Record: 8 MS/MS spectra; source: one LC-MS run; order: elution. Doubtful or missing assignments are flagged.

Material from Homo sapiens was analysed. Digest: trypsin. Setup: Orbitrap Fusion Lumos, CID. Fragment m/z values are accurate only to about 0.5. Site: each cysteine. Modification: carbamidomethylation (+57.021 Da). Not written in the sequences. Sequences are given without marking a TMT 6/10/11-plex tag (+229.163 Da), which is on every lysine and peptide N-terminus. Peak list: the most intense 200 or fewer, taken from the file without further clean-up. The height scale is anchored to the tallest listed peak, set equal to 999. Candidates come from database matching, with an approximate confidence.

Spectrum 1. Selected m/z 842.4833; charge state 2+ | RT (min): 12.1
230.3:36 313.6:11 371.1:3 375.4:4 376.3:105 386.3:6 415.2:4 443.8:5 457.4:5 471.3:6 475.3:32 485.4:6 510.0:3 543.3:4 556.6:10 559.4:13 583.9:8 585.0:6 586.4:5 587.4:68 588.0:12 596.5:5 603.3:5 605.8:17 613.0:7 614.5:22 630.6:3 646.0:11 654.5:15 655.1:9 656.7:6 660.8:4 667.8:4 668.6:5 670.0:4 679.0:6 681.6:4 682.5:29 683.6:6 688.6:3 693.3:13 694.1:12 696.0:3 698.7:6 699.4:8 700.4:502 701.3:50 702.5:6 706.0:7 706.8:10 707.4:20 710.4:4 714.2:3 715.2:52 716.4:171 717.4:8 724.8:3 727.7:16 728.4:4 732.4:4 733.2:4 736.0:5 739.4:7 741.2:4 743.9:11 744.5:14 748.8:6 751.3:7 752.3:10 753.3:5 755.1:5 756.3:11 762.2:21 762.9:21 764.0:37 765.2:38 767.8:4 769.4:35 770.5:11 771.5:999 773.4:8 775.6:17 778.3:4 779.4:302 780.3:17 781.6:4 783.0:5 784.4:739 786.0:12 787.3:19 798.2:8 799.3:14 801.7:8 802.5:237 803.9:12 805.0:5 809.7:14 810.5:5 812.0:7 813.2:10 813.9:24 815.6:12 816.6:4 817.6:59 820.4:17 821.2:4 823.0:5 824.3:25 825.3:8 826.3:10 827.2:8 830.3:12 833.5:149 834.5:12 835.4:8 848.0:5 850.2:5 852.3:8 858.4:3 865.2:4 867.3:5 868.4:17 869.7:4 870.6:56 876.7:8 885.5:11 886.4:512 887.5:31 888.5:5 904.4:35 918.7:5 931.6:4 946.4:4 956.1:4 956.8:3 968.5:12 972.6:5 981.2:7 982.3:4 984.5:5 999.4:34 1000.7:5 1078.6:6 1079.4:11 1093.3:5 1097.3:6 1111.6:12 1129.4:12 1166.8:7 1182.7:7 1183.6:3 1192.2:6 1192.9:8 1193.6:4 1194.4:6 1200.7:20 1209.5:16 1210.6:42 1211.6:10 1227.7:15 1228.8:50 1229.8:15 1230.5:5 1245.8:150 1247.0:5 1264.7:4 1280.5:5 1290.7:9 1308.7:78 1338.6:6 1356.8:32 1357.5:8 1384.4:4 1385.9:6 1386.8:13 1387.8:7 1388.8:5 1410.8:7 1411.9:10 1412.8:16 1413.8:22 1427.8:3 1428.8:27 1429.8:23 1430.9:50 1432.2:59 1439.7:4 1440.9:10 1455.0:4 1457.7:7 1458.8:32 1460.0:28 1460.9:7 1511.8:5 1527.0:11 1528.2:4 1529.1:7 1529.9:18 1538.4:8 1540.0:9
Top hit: KETS[Phospho]PQVK, probability 98%
Elemental formula: C63[13C]12H130N14[15N]3O23P; Monoisotopic mass: 1682.9577 Da; Bonds covered: 6 of 7
Peak annotations:
  886.4 b4-H3PO4
  700.4 y4
  716.4 b2
  833.5 precursor-H2O^2+
  376.3 y1
  1308.7 b7
  587.4 b1
  817.6 b3
  870.6 y6-H3PO4
  701.3 y4 isotope
  1210.6 b7-H3PO4
  769.4 y5-H3PO4
  999.4 y7-H3PO4
  475.3 y2
  887.5 b4-H3PO4 isotope
  682.5 y4-H2O
  770.5 y5-H3PO4 isotope
  1211.6 b7-H3PO4 isotope
  717.4 b2 isotope
  683.6 y4-H2O isotope

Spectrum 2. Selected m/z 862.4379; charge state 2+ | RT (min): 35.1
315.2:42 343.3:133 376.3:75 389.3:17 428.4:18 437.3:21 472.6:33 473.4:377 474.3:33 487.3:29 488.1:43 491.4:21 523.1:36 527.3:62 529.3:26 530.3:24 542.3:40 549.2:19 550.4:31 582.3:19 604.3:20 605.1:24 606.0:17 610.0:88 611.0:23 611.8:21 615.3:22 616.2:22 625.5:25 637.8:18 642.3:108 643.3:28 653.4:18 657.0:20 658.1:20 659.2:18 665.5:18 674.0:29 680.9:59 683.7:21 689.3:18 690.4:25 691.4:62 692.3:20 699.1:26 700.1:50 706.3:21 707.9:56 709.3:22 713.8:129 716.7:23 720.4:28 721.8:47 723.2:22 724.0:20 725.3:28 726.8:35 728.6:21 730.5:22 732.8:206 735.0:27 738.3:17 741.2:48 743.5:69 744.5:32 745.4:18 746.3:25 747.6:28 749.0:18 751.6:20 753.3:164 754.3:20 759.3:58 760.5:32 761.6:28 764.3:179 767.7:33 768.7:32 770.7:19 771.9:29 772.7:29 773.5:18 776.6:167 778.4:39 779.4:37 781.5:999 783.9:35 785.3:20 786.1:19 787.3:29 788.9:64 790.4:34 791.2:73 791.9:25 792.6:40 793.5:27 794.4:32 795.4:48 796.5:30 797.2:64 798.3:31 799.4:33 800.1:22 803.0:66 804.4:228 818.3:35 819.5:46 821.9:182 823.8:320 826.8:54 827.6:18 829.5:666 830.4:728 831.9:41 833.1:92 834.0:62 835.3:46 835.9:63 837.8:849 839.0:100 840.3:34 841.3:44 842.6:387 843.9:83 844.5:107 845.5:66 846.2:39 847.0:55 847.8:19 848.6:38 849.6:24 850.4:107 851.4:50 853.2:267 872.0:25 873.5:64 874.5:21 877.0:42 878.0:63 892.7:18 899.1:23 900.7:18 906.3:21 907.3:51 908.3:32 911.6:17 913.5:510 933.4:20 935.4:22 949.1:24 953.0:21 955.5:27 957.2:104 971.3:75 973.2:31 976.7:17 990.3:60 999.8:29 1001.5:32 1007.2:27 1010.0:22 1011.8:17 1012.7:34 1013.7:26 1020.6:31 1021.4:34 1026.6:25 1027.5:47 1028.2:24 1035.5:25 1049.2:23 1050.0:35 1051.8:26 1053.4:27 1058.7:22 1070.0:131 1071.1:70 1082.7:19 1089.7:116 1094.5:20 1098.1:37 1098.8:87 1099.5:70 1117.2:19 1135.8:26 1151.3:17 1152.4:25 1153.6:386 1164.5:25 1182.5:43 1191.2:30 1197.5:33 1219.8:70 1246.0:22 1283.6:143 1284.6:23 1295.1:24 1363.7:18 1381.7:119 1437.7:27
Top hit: LPSPEPSM[Oxidation]S[Phospho]PK, probability 80% / LPSPEPS[Phospho]M[Oxidation]SPK, probability 20%
The site of the modification is ambiguous.
Peak annotations under the best match:
  1153.6 b9-H3PO4
  473.4 y2
  776.6 y5-H3PO4
  753.3 b5
  1283.6 y10-H3PO4
  343.3 b1
  1381.7 y10
  850.4 b6
  376.3 y1
  873.5 y6-H3PO4
  527.3 b3
  851.4 b6 isotope
  474.3 y2 isotope
  1197.5 y8
  787.3 y4
  754.3 b5 isotope

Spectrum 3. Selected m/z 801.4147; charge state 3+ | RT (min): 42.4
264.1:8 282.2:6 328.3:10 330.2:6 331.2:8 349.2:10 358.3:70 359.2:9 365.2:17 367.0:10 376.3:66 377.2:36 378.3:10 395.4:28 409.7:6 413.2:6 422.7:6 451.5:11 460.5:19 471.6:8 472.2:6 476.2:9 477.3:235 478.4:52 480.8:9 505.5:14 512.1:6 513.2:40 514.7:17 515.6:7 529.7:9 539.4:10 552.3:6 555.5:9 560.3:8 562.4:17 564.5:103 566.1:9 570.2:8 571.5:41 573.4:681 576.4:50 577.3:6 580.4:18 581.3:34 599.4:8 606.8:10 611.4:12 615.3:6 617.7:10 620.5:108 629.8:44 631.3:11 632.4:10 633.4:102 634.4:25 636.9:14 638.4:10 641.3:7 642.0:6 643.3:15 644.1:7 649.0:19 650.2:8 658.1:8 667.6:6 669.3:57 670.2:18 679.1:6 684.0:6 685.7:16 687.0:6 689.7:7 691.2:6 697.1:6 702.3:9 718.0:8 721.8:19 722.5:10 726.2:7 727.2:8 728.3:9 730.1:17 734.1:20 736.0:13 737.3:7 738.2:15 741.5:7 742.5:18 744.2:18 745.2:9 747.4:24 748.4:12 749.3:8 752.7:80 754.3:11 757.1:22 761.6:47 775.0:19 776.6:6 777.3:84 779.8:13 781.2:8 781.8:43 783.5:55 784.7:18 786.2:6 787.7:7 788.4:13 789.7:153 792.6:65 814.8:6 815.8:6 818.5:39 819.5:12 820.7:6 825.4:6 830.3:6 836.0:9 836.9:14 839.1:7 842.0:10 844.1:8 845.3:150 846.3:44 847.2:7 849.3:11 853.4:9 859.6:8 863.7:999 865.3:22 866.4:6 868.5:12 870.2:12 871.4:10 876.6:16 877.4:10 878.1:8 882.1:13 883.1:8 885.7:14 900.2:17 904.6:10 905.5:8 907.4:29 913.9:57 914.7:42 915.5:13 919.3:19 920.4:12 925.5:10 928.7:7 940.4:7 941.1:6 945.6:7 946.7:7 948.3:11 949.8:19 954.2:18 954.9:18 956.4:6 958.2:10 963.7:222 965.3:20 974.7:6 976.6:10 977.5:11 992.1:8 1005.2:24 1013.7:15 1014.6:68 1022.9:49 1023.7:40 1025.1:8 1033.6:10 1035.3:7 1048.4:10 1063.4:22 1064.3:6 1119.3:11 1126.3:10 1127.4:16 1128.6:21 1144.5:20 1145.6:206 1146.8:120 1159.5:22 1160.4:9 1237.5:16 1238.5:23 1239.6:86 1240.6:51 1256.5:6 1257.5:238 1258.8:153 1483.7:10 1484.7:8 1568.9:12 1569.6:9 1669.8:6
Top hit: QPGS[Phospho]PSPPSIPETGQGVTK, probability 90% / QPGSPS[Phospho]PPSIPETGQGVTK, probability 5%
The site of the modification is ambiguous.
Elemental formula: C96[13C]8H171N24[15N]2O36P; Monoisotopic mass: 2401.2296 Da; Bonds covered: 8 of 18
Peak annotations under the best match:
  573.4 y9^2+
  1257.5 b10
  477.3 y2
  963.7 b17^2+
  1145.6 y9
  845.3 b6-H2O
  620.5 b10-H2O^2+
  633.4 y4
  1239.6 b10-H2O
  376.3 y1
  913.9 b16^2+
  478.4 y2 isotope
  1240.6 b10-H2O isotope
  576.4 y3
  1022.9 y18^2+
  629.8 y10^2+
  818.5 y6
  581.3 b4-H3PO4
  634.4 y4 isotope
  1005.2 b18-H2O^2+
  1128.6 y9-NH3
  819.5 y6 isotope
  577.3 y3 isotope

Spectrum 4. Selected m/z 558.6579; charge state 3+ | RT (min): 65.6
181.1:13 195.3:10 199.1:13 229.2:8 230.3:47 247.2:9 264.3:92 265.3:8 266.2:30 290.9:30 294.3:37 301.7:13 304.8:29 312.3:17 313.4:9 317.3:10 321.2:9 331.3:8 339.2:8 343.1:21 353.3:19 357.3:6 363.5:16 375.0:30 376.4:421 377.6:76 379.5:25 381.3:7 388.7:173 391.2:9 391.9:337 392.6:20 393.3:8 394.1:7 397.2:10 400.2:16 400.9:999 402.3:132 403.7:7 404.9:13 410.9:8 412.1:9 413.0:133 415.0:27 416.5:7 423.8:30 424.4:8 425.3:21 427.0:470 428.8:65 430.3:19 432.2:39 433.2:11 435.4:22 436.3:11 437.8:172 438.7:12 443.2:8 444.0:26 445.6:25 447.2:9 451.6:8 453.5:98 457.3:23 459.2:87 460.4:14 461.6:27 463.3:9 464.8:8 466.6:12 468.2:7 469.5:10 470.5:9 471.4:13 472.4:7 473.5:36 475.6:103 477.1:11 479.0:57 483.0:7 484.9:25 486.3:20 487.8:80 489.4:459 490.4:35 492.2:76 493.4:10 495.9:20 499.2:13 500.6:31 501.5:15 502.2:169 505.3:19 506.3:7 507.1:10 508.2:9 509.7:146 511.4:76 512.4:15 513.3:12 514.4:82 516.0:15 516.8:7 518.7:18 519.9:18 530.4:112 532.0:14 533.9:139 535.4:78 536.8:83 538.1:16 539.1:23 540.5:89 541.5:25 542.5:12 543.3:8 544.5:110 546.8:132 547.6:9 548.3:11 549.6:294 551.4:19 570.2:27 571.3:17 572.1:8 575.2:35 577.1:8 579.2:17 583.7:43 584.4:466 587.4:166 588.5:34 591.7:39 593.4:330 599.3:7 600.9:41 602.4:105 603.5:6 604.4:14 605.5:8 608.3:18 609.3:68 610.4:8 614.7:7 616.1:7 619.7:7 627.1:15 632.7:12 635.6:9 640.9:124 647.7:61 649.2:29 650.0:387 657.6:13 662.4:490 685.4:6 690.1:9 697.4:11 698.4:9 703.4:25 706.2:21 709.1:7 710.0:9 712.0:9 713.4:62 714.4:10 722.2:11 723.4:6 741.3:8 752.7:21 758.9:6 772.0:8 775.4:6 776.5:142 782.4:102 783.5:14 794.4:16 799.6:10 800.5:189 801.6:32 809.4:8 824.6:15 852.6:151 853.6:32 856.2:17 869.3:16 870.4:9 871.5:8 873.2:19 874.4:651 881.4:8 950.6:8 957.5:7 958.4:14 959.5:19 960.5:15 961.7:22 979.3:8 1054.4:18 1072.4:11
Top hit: T[Phospho]PTPPAPTLLK, probability 70% / TPT[Phospho]PPAPTLLK, probability 30%
The site of the modification is ambiguous.
Peak annotations under the best match:
  400.9 y5^2+
  874.4 b6
  489.4 y2
  376.4 y1
  650.0 b10^2+
  391.9 y5-H2O^2+
  593.4 b9^2+
  800.5 y5
  388.7 b6-H3PO4^2+
  776.5 b6-H3PO4
  402.3 b5^2+
  640.9 b10-H2O^2+
  544.5 b9-H3PO4^2+
  602.4 y3
  536.8 b8^2+
  487.8 b8-H3PO4^2+
  511.4 b3-H3PO4
  609.3 b3
  600.9 b10-H3PO4^2+
  490.4 y2 isotope
  801.6 y5 isotope
  484.9 y7^2+
  703.4 y4
  706.2 b4
  486.3 b7^2+
  512.4 b3-H3PO4 isotope
  610.4 b3 isotope
  603.5 y3 isotope

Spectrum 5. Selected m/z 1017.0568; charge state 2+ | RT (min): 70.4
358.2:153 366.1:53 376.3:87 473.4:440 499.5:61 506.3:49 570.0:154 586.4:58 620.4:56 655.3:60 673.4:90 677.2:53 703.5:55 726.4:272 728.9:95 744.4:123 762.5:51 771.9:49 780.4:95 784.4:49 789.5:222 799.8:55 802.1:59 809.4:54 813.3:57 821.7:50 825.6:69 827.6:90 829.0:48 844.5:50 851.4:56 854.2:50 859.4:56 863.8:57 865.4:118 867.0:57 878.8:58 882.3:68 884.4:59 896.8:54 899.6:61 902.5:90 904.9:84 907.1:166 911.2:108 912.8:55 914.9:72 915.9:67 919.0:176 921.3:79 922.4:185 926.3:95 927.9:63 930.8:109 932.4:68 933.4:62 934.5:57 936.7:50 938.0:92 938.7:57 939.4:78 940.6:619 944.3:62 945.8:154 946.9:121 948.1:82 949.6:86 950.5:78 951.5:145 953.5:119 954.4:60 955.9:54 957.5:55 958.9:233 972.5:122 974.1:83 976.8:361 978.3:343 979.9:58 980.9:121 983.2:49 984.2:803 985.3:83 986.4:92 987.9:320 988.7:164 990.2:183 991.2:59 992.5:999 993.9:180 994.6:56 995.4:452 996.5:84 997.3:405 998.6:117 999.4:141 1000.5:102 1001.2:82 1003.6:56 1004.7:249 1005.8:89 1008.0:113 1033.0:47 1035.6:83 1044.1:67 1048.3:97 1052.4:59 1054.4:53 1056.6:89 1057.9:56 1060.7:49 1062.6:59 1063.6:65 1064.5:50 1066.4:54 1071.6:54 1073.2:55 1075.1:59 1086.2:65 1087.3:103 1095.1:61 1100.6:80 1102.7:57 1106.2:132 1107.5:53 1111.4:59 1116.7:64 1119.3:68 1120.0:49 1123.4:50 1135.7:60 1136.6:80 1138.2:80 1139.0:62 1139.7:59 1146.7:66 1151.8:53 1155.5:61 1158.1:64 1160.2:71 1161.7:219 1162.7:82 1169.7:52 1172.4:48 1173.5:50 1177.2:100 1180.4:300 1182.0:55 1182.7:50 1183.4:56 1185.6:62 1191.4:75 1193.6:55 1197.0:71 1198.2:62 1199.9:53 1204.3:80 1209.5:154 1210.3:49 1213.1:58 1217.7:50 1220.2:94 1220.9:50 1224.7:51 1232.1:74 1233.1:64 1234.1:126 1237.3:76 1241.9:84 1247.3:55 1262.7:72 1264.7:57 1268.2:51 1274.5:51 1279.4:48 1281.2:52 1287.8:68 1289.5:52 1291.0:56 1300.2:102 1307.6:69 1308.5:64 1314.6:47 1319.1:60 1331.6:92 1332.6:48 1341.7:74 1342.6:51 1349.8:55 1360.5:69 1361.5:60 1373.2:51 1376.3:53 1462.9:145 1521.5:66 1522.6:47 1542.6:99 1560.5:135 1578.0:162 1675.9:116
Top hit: QPGVDSLS[Phospho]PVASLPK, probability 95%
Elemental formula: C82[13C]8H152N19[15N]2O29P; Monoisotopic mass: 2032.1012 Da; Bonds covered: 9 of 14
Peak annotations:
  940.6 y7
  995.4 b8-H3PO4
  473.4 y2
  726.4 b5
  1578.0 y14-H3PO4
  358.2 b1
  1462.9 b13-H3PO4
  744.4 y5
  1675.9 y14
  1008.0 precursor-H2O^2+
  1542.6 b13-H2O
  926.3 b7
  673.4 y4
  376.3 y1
  996.5 b8-H3PO4 isotope
  1262.7 b11-H3PO4
  586.4 y3
  1349.8 b12-H3PO4
  1173.5 b9-NH3

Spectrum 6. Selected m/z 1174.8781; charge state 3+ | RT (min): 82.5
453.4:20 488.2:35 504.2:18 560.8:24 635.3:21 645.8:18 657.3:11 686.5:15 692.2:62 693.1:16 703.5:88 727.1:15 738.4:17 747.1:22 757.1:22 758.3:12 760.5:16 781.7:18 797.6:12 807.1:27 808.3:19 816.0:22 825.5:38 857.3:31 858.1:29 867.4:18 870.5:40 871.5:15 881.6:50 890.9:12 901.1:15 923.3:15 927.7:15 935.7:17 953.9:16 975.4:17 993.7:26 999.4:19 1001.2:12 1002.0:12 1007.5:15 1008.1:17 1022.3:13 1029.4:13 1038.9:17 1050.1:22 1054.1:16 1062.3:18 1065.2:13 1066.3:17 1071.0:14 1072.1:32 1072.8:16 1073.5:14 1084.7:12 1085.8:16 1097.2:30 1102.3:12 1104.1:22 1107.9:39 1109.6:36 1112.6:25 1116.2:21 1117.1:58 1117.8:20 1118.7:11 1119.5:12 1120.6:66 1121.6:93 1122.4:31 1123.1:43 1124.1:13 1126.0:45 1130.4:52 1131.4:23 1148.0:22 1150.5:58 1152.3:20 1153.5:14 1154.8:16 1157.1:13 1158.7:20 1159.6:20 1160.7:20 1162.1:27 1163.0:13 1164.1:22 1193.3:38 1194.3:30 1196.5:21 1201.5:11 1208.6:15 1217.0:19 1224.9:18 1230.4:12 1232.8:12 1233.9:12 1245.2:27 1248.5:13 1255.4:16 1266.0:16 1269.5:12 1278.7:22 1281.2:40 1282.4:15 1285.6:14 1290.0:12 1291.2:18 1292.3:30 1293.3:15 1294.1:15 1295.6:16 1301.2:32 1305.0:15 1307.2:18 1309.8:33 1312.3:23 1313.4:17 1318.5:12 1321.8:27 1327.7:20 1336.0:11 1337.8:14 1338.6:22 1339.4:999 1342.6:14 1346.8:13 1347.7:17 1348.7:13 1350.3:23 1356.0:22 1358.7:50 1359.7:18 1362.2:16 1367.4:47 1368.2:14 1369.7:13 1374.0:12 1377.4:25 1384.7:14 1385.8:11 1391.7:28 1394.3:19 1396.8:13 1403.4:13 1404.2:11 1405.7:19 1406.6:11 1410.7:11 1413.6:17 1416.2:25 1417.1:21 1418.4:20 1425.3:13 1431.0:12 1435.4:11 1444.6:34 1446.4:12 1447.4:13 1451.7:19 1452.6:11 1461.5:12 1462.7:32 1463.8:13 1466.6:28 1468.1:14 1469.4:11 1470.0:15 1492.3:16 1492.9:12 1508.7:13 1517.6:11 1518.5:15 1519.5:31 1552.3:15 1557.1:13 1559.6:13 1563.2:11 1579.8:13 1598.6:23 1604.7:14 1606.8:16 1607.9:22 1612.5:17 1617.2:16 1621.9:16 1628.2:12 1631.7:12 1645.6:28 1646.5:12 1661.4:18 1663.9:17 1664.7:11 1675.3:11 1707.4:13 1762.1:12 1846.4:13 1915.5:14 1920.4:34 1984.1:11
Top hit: SQLQALHIGLDSS[Phospho]SIGSGPGDAEADDGFPESR, probability 35% / SQLQALHIGLDS[Phospho]SSIGSGPGDAEADDGFPESR, probability 30% / SQLQALHIGLDSSS[Phospho]IGSGPGDAEADDGFPESR, probability 25% / SQLQALHIGLDSSSIGS[Phospho]GPGDAEADDGFPESR, probability 10%
The site of the modification is ambiguous.
Peak annotations under the best match:
  703.5 b11^2+
  1120.6 b8
  692.2 y6
  1358.7 b25^2+
  881.6 b15-H3PO4^2+
  1367.4 b26-H3PO4^2+
  870.5 b6
  488.2 y4
  1309.8 b25-H3PO4^2+
  1301.2 b24^2+
  1519.5 y15
  1645.6 y17-H2O
  1416.2 b26^2+
  560.8 b8^2+
  635.3 y5
  693.1 y6 isotope
  871.5 b6 isotope
  1646.5 y17-H2O isotope

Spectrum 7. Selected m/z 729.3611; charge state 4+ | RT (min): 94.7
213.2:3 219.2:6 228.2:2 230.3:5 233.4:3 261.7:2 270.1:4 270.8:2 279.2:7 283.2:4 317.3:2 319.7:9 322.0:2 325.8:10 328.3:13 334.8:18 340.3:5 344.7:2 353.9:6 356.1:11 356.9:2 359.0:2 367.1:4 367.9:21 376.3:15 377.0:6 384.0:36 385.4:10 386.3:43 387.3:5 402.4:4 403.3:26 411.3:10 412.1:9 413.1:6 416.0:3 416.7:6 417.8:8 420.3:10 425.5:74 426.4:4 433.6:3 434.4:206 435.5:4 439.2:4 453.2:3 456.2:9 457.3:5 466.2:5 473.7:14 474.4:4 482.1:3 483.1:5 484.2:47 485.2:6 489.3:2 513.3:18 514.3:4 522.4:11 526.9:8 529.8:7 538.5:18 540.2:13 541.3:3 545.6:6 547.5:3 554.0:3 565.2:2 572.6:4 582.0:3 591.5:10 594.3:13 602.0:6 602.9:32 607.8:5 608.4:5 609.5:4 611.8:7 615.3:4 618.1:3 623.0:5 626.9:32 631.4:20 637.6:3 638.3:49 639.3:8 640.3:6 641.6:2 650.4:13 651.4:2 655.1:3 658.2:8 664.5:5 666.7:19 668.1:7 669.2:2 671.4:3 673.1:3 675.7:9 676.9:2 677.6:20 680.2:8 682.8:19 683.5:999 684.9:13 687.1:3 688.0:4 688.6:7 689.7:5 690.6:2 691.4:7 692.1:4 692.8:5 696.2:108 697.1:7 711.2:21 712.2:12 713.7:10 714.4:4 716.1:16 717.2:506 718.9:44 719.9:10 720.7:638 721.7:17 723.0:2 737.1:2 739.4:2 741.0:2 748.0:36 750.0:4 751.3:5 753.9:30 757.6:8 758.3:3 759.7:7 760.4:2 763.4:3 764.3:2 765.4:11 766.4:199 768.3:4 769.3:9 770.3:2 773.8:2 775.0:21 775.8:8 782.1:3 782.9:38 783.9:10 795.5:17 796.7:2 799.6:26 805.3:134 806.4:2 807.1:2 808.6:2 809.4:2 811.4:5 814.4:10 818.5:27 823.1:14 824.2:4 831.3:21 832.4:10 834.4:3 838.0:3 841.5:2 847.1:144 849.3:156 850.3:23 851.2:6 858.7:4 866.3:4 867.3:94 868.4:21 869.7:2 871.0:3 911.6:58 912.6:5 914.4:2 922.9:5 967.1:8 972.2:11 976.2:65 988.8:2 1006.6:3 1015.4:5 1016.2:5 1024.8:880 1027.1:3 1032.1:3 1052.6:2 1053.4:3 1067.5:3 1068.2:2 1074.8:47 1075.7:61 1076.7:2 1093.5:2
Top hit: SS[Phospho]PGQTPEEGAQALAEFAALHGPALR, probability 65% / S[Phospho]SPGQTPEEGAQALAEFAALHGPALR, probability 30%
The site of the modification is ambiguous.
Peak annotations under the best match:
  683.5 y13^2+
  1024.8 y20^2+
  717.2 y21^3+
  434.4 b6^2+
  766.4 b5
  849.3 b6-H2O
  847.1 y17^2+
  805.3 y24-H2O^3+
  867.3 b6 or b15^2+
  976.2 y19^2+
  911.6 y18^2+
  638.3 b4
  484.2 b2
  718.9 y14^2+
  386.3 b2-H3PO4
  639.3 b4 isotope
  485.2 b2 isotope
  387.3 b2-H3PO4 isotope

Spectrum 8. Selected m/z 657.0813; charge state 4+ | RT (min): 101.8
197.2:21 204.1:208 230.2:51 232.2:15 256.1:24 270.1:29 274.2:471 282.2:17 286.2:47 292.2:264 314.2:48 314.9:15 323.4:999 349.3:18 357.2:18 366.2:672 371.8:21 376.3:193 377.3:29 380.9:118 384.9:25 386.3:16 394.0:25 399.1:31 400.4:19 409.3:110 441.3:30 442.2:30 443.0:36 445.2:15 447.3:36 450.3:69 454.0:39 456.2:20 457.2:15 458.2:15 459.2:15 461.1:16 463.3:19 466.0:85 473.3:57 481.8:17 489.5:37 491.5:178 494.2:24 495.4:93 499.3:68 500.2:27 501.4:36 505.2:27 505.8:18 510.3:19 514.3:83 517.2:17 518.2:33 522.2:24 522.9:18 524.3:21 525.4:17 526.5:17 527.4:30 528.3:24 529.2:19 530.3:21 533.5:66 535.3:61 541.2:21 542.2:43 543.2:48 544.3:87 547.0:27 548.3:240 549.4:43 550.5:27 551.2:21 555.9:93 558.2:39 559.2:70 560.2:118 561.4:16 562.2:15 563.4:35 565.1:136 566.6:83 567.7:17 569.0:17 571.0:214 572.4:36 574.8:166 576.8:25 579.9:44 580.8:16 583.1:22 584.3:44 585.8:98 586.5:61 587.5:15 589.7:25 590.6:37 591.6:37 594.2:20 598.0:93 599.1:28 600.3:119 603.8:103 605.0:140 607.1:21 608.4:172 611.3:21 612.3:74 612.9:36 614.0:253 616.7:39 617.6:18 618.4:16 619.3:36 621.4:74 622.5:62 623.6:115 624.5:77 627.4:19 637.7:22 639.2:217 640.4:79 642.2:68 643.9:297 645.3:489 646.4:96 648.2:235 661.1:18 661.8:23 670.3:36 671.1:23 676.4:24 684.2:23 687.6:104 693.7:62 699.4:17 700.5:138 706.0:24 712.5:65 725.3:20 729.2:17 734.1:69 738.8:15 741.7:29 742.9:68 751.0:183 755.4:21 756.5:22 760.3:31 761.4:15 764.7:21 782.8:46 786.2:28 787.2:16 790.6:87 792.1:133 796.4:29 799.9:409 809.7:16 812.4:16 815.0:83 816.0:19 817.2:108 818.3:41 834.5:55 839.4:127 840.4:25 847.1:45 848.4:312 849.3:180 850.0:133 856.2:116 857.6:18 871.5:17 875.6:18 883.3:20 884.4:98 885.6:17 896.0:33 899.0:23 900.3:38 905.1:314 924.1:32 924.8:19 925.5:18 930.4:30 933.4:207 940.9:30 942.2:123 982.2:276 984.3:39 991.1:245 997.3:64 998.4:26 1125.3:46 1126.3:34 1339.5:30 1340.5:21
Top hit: SS[Phospho]SSPELQTLQDILGDPGDK, probability 35% / SSSS[Phospho]PELQTLQDILGDPGDK, probability 35% / SSS[Phospho]SPELQTLQDILGDPGDK, probability 20% / S[Phospho]SSSPELQTLQDILGDPGDK, probability 10%
The site of the modification is ambiguous.
Peak annotations under the best match:
  323.4 y4^2+
  645.3 y4
  799.9 b13-H3PO4^2+
  905.1 b14^2+
  848.4 b13^2+
  643.9 y10^2+
  982.2 b16-H2O^2+
  991.1 b16^2+
  548.3 y3
  933.4 b15^2+
  376.3 y1
  751.0 y12^2+
  491.5 y2
  700.5 y11^2+
  792.1 b12^2+
  839.4 b13-H2O^2+
  942.2 b16-H3PO4^2+
  380.9 y5^2+
  560.2 b4-H3PO4
  409.3 y6^2+
  817.2 y6
  884.4 b6
  646.4 y4 isotope
  466.0 y7^2+
  815.0 y13^2+
  549.4 y3 isotope
  818.3 y6 isotope
  760.3 y5
  1339.5 b10
  377.3 y1 isotope
  1340.5 b10 isotope
  755.4 b5
  885.6 b6 isotope
  561.4 b4-H3PO4 isotope
  761.4 y5 isotope